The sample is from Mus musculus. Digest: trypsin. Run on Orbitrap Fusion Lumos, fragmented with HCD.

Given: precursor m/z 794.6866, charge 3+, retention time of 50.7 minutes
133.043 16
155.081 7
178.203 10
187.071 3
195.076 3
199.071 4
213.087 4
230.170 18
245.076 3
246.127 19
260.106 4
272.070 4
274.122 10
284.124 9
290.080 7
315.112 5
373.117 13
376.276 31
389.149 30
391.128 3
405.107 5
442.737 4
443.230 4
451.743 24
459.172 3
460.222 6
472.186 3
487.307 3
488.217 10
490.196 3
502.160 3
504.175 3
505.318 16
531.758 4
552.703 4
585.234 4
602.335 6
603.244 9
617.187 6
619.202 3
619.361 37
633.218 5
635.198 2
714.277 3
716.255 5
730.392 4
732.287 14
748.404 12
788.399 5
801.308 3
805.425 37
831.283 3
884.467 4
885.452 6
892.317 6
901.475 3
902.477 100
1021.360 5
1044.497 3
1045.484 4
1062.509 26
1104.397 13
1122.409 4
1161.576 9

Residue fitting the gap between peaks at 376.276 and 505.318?
That is a gap of 129.042, so it matches glutamate (E) (residue mass 129.043).

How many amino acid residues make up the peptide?
Length: 18 residues.

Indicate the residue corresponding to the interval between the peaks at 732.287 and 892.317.
Spacing 160.030 -> cysteine (C) with carbamidomethylation, residue mass 160.031.

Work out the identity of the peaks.
133.043 is a(1); 155.081 is PG internal; 187.071 is GE internal; 230.170 is cleaved tag; 245.076 is DE internal; 246.127 is a(2); 260.106 is VC(cam) internal; 272.070 is EC(cam)-H2O internal; 274.122 is b(2); 284.124 is PGE internal; 290.080 is EC(cam) internal; 315.112 is C(cam)PG internal; 373.117 is C(cam)ET-H2O internal; 376.276 is y(1); 389.149 is b(3); 391.128 is C(cam)ET internal; 405.107 is DEC(cam) internal; 442.737 is y(6)-H2O 2+; 443.230 is y(6)-NH3 2+; 451.743 is y(6) 2+; 459.172 is DVDE internal; 460.222 is a(4); 487.307 is y(2)-H2O; 488.217 is b(4); 490.196 is C(cam)ETV internal; 504.175 is VDEC(cam) internal; 505.318 is y(2); 531.758 is y(7) 2+; 585.234 is b(5)-H2O; 602.335 is y(3)-NH3; 603.244 is b(5); 619.361 is y(3); 714.277 is b(6)-H2O; 730.392 is y(4)-H2O; 732.287 is b(6); 748.404 is y(4); 788.399 is y(5)-NH3; 805.425 is y(5); 884.467 is y(6)-H2O; 885.452 is y(6)-NH3; 892.317 is b(7); 902.477 is y(6); 1021.360 is b(8); 1044.497 is y(7)-H2O; 1045.484 is y(7)-NH3; 1062.509 is y(7); 1104.397 is b(9)-H2O; 1122.409 is b(9); 1161.576 is y(8)

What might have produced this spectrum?
C(cam)LDVDEC(cam)ETVVC(cam)PGENEK(tmt) (almost certain)

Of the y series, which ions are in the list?
y1, y2, y3, y4, y5, y6, y7 and y8.